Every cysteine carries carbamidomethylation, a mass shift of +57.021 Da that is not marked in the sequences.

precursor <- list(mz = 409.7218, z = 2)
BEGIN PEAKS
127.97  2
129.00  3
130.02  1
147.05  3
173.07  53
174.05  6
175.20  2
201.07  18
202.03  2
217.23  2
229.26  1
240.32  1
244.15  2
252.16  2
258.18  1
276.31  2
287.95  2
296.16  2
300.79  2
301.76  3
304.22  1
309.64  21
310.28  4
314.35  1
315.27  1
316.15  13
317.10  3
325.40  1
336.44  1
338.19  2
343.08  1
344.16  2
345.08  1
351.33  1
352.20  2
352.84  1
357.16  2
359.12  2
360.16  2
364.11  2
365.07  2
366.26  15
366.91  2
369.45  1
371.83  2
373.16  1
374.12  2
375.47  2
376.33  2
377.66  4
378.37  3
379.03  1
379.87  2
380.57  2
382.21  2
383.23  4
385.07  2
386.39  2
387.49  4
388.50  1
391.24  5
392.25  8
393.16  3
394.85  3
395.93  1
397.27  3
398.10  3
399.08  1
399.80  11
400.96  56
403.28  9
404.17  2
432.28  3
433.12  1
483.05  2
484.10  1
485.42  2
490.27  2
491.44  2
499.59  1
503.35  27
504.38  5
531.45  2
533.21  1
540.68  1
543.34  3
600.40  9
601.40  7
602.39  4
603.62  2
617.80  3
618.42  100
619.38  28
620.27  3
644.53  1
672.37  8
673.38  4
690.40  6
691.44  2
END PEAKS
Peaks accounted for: 147.05 y1, 432.28 y3, 503.35 y4, 618.42 y5, 309.64 y5^2+, 366.26 y6^2+, 201.07 b2, 316.15 b3, 543.34 b5, 672.37 b6, 600.40 y5-H2O, 173.07 a2, 400.96 prec-H2O^2+, 433.12 y3 isotope, 504.38 y4 isotope, 619.38 y5 isotope, 673.38 b6 isotope
Match: SLDAREK
Probability correct: 0.95
Mods: none
Chemical formula: C33H59N11O13
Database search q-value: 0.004
Protein's organism: Mus musculus
Order not shown by the fragments: none

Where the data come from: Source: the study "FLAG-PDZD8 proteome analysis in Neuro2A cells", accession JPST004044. Sample species: Mus musculus. Sample details: strain: Neuro2A; material: cells; extract: FLAG immunoprecipitate. Enzyme: trypsin. MS used: LTQ Orbitrap. Fragment m/z values are accurate only to about 0.5.